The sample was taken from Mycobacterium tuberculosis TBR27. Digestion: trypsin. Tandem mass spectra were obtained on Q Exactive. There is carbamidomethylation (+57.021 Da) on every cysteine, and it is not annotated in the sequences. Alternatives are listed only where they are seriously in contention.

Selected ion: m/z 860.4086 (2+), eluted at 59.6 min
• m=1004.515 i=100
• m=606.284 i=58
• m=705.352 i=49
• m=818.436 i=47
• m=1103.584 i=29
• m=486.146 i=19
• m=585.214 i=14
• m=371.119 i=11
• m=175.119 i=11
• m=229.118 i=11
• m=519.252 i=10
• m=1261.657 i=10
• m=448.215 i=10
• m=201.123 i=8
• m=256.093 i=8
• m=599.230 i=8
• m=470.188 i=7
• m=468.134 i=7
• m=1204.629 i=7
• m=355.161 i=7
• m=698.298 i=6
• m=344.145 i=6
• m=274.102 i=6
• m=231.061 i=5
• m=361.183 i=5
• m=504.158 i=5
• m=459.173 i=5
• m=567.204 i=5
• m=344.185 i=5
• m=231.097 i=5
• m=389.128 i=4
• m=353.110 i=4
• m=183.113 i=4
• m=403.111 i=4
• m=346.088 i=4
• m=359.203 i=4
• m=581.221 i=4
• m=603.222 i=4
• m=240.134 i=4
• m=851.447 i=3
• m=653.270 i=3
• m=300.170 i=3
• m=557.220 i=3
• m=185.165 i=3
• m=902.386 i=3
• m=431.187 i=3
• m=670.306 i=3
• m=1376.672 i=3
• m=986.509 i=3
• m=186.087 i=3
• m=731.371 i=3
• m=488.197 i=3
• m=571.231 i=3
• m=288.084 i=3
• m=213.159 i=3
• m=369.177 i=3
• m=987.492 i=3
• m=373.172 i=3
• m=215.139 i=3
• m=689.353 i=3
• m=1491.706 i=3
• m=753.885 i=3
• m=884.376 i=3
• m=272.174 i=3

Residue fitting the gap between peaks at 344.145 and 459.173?
The observed gap, 115.028, agrees with the residue mass of aspartate (D), 115.027.

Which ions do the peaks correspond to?
175.119 → y1
361.183 → y3
448.215 → y4
519.252 → y5
606.284 → y6
705.352 → y7
818.436 → y8
1004.515 → y9
1103.584 → y10
1204.629 → y11
1261.657 → y12
1376.672 → y13
1491.706 → y14
229.118 → b2
344.145 → b3
459.173 → b4
902.386 → b8
431.187 → y4-NH3
986.509 → y9-H2O
987.492 → y9-NH3
599.230 → b6-H2O
698.298 → b7-H2O
884.376 → b8-H2O
201.123 → a2
185.165 → internal LV-CO
213.159 → internal LV
231.061 → internal DD
256.093 → internal DGT-H2O
272.174 → internal WL-CO
274.102 → internal DGT
288.084 → internal DDG
300.170 → internal WL
346.088 → internal DDD
373.172 → internal DGTV
389.128 → internal DDGT
403.111 → internal DDDG

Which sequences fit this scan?
IDDDGTVWLVSASGER
Estimated confidence: very high, 99%

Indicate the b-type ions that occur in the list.
b2, b3, b4 and b8.

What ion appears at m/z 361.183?
The peak at m/z 361.183 is the ion y3, which here means the last 3 residues (GER), charge 1+.